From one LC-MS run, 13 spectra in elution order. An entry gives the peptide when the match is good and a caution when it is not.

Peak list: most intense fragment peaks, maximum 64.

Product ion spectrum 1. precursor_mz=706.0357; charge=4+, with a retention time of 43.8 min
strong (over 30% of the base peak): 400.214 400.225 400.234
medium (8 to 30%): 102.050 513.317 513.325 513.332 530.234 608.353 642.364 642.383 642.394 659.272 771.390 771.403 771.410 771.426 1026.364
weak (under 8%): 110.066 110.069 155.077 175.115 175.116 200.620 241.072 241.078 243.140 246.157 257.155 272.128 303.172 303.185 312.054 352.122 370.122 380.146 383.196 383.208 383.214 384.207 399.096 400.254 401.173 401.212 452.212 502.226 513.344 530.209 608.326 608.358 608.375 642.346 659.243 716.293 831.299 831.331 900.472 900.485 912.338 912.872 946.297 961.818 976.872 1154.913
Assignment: RDEEEGDDGEEGHGGS[Phospho]GQEEELPGAR
Posterior probability: 90%
Lower-ranked matches: n/a
Peak assignments: 110.07 -> Imm-H; 175.12 -> y1; 200.62 -> y4++; 246.16 -> y2; 303.17 -> y3; 383.21 -> y4-NH3; 400.23 -> y4; 401.17 -> b3; 513.32 -> y5; 642.36 -> y6; 659.27 -> b5; 716.29 -> b6; 771.40 -> y7; 831.30 -> b7; 912.34 -> b18-H3PO4++; 976.87 -> b19-H3PO4++; 1154.91 -> b21++

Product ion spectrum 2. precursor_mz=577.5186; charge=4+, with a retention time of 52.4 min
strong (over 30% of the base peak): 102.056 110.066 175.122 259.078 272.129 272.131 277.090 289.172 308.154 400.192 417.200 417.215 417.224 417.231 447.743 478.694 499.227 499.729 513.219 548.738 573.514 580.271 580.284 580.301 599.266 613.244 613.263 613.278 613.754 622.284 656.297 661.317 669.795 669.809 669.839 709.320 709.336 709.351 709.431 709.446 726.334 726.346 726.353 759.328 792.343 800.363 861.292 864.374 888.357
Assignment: AGSEEEREHAELLM[Oxidation]EYQNR
Posterior probability: 99%
Lower-ranked matches: n/a
Peak assignments: 102.06 -> Imm-E; 175.12 -> y1; 272.13 -> y2-NH3; 400.19 -> y3-NH3; 417.22 -> y3; 513.22 -> b9++; 548.74 -> b10++; 580.28 -> y4; 613.26 -> b11++; 669.80 -> b12++; 709.32 -> y5; 726.35 -> b13++; 759.33 -> b7; 864.37 -> b15++; 888.36 -> b8

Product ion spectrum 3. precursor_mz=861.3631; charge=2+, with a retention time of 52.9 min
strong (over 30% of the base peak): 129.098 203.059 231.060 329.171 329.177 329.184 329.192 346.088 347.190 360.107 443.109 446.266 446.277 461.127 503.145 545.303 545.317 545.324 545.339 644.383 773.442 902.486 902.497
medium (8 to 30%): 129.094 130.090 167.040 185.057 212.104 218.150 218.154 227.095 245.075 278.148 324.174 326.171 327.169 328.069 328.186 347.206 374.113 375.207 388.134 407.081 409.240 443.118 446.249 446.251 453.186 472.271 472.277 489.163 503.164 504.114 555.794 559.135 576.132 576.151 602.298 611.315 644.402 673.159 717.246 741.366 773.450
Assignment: DDDDDDEEEVVVEAK
Posterior probability: 99%
Lower-ranked matches: n/a
Peak assignments: 218.15 -> y2; 231.06 -> b2; 328.19 -> int. EVV; 329.18 -> y3-H2O; 346.09 -> b3; 347.19 -> y3; 360.11 -> int. DDE; 388.13 -> int. EEE; 443.11 -> b4-H2O; 446.27 -> y4; 503.16 -> int. DEEE; 545.32 -> y5; 576.15 -> b5; 644.40 -> y6; 673.16 -> b6-H2O; 773.44 -> y7; 902.49 -> y8

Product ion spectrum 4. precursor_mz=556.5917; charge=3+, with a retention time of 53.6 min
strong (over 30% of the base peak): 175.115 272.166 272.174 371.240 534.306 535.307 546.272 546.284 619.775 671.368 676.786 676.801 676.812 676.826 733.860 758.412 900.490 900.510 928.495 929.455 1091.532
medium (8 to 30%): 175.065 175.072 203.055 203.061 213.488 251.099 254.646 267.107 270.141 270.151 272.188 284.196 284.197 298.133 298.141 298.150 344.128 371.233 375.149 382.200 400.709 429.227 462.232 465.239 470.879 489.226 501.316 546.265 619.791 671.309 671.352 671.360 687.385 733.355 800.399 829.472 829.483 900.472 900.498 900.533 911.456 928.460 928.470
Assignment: DSLNM[Oxidation]YQEHYVPR
Posterior probability: 99%
Lower-ranked matches: n/a
Peak assignments: 175.07 -> a2; 272.17 -> y2; 298.14 -> b3-H2O; 371.24 -> y3; 400.71 -> y6++; 534.31 -> y4; 546.27 -> y8++; 619.79 -> y9++; 671.36 -> y5; 676.80 -> y10++; 733.36 -> y11++; 733.86 -> y11++ isotope; 800.40 -> y6; 928.46 -> y7; 1091.53 -> y8
Apparently also in the isolation window: VLAAAADVVQR, charge 2, m/z 556.83; its peaks: 284.20 -> b3; 501.32 -> y4; 687.39 -> y6; 900.49 -> y9

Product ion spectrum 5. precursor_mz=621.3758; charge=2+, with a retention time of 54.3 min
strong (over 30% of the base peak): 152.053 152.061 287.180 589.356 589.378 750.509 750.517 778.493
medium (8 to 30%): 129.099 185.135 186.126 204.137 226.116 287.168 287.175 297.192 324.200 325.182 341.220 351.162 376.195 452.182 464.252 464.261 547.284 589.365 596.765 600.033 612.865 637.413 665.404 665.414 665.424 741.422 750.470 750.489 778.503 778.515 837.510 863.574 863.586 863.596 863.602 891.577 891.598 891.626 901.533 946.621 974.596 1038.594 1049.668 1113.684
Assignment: ALRPGAVILM[Oxidation]GK
Posterior probability: 90%
Lower-ranked matches: n/a
Peak assignments: 204.14 -> y2; 324.20 -> b3-NH3; 464.25 -> y4; 589.38 -> prec-CH4SO++; 612.87 -> prec-NH3++; 637.41 -> a7; 665.41 -> b7; 778.49 -> b8; 863.59 -> a9; 891.58 -> b9; 901.53 -> y9; 1038.59 -> b10

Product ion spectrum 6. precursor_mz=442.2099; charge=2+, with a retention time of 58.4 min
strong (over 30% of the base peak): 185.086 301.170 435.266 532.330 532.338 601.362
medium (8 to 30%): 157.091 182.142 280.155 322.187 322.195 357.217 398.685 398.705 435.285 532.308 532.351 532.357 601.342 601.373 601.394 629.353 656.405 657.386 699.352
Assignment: SPS[Phospho]PLFR
Posterior probability: 90%
Lower-ranked matches: n/a
Peak assignments: 322.19 -> y2; 398.69 -> y6++; 435.27 -> y3; 532.33 -> y4; 601.34 -> y5-H3PO4

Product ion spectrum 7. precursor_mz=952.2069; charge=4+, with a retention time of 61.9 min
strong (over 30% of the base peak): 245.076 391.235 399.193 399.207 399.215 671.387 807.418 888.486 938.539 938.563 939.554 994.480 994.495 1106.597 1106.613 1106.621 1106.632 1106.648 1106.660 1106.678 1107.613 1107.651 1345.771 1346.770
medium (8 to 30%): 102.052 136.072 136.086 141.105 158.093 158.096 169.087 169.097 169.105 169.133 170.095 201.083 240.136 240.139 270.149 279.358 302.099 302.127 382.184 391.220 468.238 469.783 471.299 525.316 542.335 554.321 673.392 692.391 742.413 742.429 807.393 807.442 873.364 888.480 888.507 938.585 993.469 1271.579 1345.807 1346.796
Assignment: NAGRPPVDADYDEGDADDELDETPAAPAPVAEAAKPR
Posterior probability: 90%
Lower-ranked matches: n/a
Peak assignments: 158.09 -> a2; 240.14 -> int. PAA; 302.10 -> int. DAD; 382.18 -> b4-NH3; 399.21 -> b4; 469.78 -> y9++; 471.30 -> y4; 525.32 -> y5-NH3; 542.34 -> y5; 671.39 -> y6; 673.39 -> y14++; 692.39 -> b7; 742.41 -> y7; 807.42 -> b8; 938.54 -> y9; 993.47 -> b10; 1106.63 -> y11; 1271.58 -> b12; 1345.77 -> y14; 1346.77 -> y14 isotope

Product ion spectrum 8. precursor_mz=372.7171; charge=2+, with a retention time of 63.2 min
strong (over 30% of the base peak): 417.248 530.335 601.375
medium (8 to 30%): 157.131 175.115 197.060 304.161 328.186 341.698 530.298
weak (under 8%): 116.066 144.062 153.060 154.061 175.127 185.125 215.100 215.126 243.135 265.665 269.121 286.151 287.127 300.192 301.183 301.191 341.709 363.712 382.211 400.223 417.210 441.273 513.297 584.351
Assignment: DVLVGNK
Posterior probability: 40%
Lower-ranked matches: anything else (confidence 60%)
Peak assignments: 215.10 -> b2; 265.67 -> y5++; 300.19 -> a3; 328.19 -> b3; 363.71 -> prec-H2O++; 400.22 -> y4-NH3; 417.25 -> y4; 513.30 -> y5-NH3; 530.34 -> y5

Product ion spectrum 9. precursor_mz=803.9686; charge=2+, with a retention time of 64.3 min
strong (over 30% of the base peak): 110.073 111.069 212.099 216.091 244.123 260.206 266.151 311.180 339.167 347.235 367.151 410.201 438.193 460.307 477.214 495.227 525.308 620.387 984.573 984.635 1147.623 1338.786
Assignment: [Gln->pyro-Glu]-QTGPAGKPVNTLLISK
Posterior probability: 90%
Lower-ranked matches: n/a
Peak assignments: 347.24 -> y3; 438.19 -> b5; 460.31 -> y4; 477.21 -> b6-H2O; 495.23 -> b6; 525.31 -> int. PVNTL; 984.64 -> y9; 1147.62 -> b12

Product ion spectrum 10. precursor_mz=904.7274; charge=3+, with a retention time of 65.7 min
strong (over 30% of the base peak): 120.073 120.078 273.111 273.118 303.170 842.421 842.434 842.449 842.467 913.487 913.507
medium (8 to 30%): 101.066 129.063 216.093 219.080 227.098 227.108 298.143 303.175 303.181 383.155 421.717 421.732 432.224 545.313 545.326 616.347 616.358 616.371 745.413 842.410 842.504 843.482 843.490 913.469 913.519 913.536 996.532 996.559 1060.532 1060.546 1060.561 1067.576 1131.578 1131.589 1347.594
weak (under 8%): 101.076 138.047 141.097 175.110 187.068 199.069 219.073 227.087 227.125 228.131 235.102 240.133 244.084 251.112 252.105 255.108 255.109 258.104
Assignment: GSQVGDAEDEDDESFAM[Oxidation]APEALEQR
Posterior probability: 90%
Lower-ranked matches: n/a
Peak assignments: 120.08 -> Imm-F; 255.11 -> b3-H2O; 273.12 -> b3; 303.18 -> y2; 421.72 -> y7++; 432.22 -> y3; 545.31 -> y4; 616.35 -> y5; 842.43 -> y7; 913.47 -> y8

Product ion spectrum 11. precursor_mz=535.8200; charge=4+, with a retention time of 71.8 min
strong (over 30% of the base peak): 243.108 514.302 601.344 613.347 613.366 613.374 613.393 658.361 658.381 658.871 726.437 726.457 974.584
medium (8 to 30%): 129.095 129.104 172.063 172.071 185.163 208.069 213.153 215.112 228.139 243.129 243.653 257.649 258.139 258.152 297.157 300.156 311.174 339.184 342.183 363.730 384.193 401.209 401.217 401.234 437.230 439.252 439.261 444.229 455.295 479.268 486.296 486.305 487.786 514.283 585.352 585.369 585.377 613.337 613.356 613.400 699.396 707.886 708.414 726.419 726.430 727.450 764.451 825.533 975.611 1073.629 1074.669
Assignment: KGNTLVLVNGAVGGFKPVIEK
Posterior probability: 90%
Lower-ranked matches: n/a
Peak assignments: 129.10 -> y1-H2O; 172.07 -> int. GN; 243.11 -> int. NGA; 257.65 -> b5++; 363.73 -> b7++; 384.19 -> b4-NH3; 401.22 -> b4; 401.23 -> y12+++; 439.25 -> y13+++; 479.27 -> y9-NH3++; 486.31 -> a5; 487.79 -> y9++; 514.30 -> b5; 585.37 -> y5; 585.38 -> a6; 601.34 -> y12++; 613.37 -> b6; 658.38 -> y13++; 699.40 -> y14-NH3++; 726.46 -> b7; 764.45 -> y15++; 825.53 -> b8; 974.58 -> y9; 1073.63 -> y10

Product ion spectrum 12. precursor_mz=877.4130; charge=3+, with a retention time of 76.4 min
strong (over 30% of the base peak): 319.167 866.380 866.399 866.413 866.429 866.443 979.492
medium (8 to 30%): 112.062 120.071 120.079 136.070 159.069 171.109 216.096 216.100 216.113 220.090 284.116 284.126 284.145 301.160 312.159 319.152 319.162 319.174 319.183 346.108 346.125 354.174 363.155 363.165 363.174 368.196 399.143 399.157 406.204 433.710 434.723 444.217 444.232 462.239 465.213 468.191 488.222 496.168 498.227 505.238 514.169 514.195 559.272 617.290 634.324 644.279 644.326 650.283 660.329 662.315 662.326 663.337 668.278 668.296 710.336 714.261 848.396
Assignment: SQFVAEFPADDDAEELPTYADGSR
Posterior probability: 90%
Lower-ranked matches: n/a
Peak assignments: 120.08 -> Imm-F; 216.10 -> b2; 284.13 -> int. PAD; 301.16 -> y3-H2O; 319.17 -> y3; 363.17 -> b3; 433.71 -> y8++; 444.23 -> b4-H2O; 462.24 -> b4; 505.24 -> y5; 634.32 -> a6; 650.28 -> y6-H2O; 662.32 -> b6; 668.30 -> y6; 848.40 -> y8-H2O; 866.40 -> y8; 979.49 -> y9

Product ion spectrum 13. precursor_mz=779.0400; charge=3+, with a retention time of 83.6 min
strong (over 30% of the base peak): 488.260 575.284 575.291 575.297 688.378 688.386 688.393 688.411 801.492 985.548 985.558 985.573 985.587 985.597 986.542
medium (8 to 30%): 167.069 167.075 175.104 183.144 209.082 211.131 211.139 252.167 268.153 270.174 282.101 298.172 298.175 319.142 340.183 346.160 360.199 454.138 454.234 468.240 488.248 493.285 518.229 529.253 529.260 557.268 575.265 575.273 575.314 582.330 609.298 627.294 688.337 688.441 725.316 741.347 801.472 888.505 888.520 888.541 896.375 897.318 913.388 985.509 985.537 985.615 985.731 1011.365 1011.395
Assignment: GDPDS[Phospho]PTFNPLEPSILSGAGQR
Posterior probability: 75%
Lower-ranked matches: GDPDSPT[Phospho]FNPLEPSILSGAGQR (confidence 15%)
The peaks do not settle the modification site.
Peak assignments (top candidate): 360.20 -> y3; 488.26 -> y5; 493.29 -> y10++; 557.27 -> y6-H2O; 575.29 -> y6; 688.38 -> y7; 801.47 -> y8; 888.51 -> y9; 897.32 -> b8; 913.39 -> b9-H3PO4; 985.55 -> y10; 1011.37 -> b9

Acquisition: The specimen is from Chlamydomonas reinhardtii. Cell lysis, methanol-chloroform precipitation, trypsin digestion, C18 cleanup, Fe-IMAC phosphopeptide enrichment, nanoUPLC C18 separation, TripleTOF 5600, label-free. The proteins had been digested by trypsin. The spectra were recorded on TripleTOF 5600.